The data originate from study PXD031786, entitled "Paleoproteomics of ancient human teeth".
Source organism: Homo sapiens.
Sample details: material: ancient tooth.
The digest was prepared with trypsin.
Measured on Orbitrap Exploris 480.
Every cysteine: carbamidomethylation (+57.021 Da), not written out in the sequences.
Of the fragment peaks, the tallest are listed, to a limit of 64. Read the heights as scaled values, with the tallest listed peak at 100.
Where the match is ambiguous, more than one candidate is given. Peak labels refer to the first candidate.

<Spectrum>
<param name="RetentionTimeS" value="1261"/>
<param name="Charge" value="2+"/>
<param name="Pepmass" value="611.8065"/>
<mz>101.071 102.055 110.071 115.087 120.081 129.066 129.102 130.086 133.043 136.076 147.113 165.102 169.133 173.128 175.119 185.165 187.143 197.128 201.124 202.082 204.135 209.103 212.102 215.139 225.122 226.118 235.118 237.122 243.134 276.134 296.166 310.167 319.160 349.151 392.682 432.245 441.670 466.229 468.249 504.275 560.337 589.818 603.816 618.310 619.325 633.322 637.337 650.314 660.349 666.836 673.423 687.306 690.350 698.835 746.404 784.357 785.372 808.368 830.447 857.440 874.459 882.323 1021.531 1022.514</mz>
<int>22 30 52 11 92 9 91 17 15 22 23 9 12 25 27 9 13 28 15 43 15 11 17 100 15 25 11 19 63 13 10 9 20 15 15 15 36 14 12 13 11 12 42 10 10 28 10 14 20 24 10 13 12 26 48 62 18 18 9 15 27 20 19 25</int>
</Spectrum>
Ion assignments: 175.119 y1 +R, 504.275 y4 +EIS, 633.322 y5 +E, 746.404 y6 +L, 874.459 y7 +Q, 1021.531 y8 +F, 202.082 b2 +SN, 349.151 b3 +F, 857.440 y7-17, 101.071 immonium Q, 102.055 immonium E, 120.081 immonium F
Candidate: SNFQLEEISR (near certain)
Modifications: none; Molecular formula: C52H83N15O19; Calculated monoisotopic mass: 1221.5990 Da; Explained intensity: 25%; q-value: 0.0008; Cleavage: one end was not made by the enzyme; Order taken from the database: S1-N2, E7-S9